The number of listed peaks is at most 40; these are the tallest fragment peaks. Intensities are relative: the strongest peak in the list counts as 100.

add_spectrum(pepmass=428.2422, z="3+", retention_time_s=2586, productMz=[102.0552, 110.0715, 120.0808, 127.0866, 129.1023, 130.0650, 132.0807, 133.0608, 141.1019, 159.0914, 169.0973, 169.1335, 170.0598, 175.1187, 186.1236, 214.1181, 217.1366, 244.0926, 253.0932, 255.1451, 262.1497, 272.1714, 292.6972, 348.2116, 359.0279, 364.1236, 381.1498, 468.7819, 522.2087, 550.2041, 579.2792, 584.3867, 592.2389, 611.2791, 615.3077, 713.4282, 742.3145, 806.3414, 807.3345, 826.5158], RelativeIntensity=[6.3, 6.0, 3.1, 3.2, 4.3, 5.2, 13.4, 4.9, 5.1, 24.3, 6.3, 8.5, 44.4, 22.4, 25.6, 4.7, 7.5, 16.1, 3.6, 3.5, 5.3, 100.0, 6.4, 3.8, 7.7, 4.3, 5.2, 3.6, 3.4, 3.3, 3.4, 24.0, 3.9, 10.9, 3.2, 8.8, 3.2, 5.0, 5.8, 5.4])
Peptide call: NVDQIEPALKR (firm)
Mods: none; Chemical formula: C55H95N17O18; Precursor error: +0.5 ppm; Bonds covered: 5 of 10; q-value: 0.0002; Protein match: H(+)-exporting diphosphatase (AXG93_4689s1650, A0A176WKK0); Protein positions: 351-361; Species: Marchantia polymorpha; Neutral mass: 1281.705 Da; Residues whose order the peaks leave open: N1-V2, D3-Q4, P7-K10
Peak assignments: 102.0552 is imm(E); 175.1187 is y(1); 186.1236 is a(2); 214.1181 is b(2); 292.6972 is y(5)^2+; 348.2116 is y(6)-H2O^2+; 468.7819 is y(8)-H2O^2+; 584.3867 is y(5); 713.4282 is y(6); 826.5158 is y(7)

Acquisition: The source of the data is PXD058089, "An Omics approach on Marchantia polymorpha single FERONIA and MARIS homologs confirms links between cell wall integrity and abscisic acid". Material from Marchantia polymorpha was analysed. Sample conditions: run type: fraction series; material: thallus with rhizoids; pooled conditions: Tak-1, Tak-2, Mpfer-1, Mpmri-1; extract: strong cation exchange fractionation; fraction: SCX fraction 8. Peptides were produced with trypsin as the protease. Fragmentation: HCD; instrument: Q Exactive Plus.